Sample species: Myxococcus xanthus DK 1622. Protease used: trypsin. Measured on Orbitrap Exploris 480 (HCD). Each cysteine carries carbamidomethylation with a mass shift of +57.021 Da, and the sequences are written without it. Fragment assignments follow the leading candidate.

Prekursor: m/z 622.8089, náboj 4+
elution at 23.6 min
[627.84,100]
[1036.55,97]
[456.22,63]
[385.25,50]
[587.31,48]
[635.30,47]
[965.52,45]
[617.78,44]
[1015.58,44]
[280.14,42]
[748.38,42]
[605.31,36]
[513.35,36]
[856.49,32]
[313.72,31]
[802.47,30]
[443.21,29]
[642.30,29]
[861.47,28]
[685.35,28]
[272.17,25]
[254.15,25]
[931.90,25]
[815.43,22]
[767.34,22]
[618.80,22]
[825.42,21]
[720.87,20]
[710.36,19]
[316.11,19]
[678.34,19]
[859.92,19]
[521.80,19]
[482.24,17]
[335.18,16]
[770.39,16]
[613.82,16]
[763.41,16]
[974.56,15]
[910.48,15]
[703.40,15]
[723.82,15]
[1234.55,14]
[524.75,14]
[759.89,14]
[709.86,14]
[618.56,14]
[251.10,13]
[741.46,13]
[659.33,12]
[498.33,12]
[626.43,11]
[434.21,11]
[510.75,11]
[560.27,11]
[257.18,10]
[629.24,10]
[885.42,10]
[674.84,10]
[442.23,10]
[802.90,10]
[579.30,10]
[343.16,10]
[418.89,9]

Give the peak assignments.
627.84 is y11++ | 456.22 is b4 | 385.25 is y3 | 617.78 is b10++ | 513.35 is y4 | 856.49 is y7 | 313.72 is y5++ | 443.21 is b7++ | 642.30 is b5 | 685.35 is y12++ | 272.17 is y2 | 931.90 is b16++ | 767.34 is b13++ | 720.87 is y13++ | 678.34 is y17+++ | 859.92 is y15++ | 521.80 is y9++ | 770.39 is b6 | 723.82 is b12++ | 1234.55 is b10 | 524.75 is b8++ | 618.56 is prec-NH3++++ | 741.46 is y6 | 626.43 is y5 | 434.21 is b7-H2O++ | 560.27 is b9++ | 257.18 is y4++ | 629.24 is internal PDSVDD | 885.42 is b7 | 418.89 is y11+++

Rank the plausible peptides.
RPSDWKDYADPDSVDDIKLPR (firm)
Probably co-isolated: AHAGEALLFMGK, charge 2, m/z 622.83; its peaks: 280.14 is b3 | 335.18 is y3 | 482.24 is y4 | 763.41 is b8 | 965.52 is y9 | 1036.55 is y10